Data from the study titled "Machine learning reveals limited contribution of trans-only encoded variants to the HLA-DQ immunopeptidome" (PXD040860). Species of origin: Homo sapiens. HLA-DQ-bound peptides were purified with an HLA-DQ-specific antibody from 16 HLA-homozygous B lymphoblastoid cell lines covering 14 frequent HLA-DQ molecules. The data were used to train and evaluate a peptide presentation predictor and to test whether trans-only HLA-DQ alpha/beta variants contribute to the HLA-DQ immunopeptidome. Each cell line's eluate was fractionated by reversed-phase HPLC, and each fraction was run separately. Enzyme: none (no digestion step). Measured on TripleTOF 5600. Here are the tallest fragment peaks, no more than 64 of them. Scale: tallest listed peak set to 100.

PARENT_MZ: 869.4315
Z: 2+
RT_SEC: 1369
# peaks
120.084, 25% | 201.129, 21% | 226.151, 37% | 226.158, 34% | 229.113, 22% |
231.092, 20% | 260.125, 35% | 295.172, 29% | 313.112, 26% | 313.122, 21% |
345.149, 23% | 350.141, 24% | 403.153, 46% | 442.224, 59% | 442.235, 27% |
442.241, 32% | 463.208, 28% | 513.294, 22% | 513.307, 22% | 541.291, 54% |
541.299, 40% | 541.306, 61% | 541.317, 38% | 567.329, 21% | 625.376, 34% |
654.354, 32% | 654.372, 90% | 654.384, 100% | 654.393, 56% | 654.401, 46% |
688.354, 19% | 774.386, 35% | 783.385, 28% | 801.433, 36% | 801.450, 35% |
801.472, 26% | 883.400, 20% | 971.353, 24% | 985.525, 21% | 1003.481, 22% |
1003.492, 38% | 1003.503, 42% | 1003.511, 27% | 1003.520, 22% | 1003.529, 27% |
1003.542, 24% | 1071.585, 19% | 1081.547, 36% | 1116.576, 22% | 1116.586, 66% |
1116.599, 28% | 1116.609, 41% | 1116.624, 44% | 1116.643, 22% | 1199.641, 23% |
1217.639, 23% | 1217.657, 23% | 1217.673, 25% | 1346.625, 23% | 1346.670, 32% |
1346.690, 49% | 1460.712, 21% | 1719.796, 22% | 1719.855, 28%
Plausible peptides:
#1 SPKEVIFSDITENSAT (prob. 99%)
Mods: none
Error: +0.9 ppm
Intensity explained: 23%
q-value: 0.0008
Organism: Homo sapiens
Identified fragments:
* 260.125 = y3-H2O
* 295.172 = b3-H2O
* 442.235 = b4
* 513.307 = a5
* 541.299 = b5
* 654.384 = b6
* 774.386 = b14++
* 801.450 = b7
* 1003.511 = b9
* 1116.599 = b10
* 1199.641 = b11-H2O
* 1217.639 = b11
* 1346.690 = b12
* 1460.712 = b13